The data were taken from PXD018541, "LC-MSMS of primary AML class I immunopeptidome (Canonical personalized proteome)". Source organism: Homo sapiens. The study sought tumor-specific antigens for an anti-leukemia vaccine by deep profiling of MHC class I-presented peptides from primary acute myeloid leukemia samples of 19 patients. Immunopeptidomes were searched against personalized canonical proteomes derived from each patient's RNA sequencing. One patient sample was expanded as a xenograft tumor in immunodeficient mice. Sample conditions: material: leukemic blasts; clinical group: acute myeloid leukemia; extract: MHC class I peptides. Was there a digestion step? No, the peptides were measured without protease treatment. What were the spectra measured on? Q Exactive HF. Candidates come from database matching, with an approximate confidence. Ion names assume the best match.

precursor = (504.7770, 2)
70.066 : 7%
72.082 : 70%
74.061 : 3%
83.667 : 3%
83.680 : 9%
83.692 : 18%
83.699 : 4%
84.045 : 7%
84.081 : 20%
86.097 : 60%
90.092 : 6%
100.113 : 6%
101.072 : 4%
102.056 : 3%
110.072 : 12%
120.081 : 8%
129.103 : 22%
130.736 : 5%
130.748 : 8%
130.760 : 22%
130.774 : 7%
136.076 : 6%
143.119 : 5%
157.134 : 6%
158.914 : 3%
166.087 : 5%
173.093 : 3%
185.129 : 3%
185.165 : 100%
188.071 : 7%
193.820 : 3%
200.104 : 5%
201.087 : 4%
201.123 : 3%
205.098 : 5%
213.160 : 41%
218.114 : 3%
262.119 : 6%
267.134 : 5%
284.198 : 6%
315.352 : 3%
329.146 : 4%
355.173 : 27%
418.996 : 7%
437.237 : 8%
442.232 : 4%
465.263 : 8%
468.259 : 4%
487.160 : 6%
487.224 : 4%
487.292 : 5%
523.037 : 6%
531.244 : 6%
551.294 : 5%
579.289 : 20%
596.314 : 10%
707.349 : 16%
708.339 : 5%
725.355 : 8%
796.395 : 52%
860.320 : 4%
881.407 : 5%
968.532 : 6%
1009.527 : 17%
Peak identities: {"y2 +QA": 218.11, "y3 +H": 355.17, "y4 +L": 468.26, "y5 +Q": 596.31, "y6 +E": 725.36, "y7 +A": 796.40, "b2 +VL": 213.16, "b3 +A": 284.20, "y2-H2O": 200.10, "y2-NH3": 201.09, "y5-NH3": 579.29, "y6-H2O": 707.35, "y6-NH3": 708.34, "a2": 185.17, "internal LA-CO": 157.13, "internal LA": 185.13, "internal AEQ": 329.15, "internal LAEQ": 442.23, "imm(V)": 72.08, "imm(E-H2O)": 84.05, "imm(L/I)": 86.10, "imm(Q)": 101.07, "imm(E)": 102.06, "imm(H)": 110.07}
Match: VLAEQLHQA
Probability: 0.99
Modifications: none | Mass error: -0.5 ppm | Backbone bonds with an ion: 6 of 8 | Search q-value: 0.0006 | Source protein: Neurobeachin-like protein 2 (NBEAL2, Q6ZNJ1) | Position in protein: 65-73 | Organism: Homo sapiens | Measured neutral mass: 1007.539 Da | Residues whose order the peaks leave open: V1-L2, Q8-A9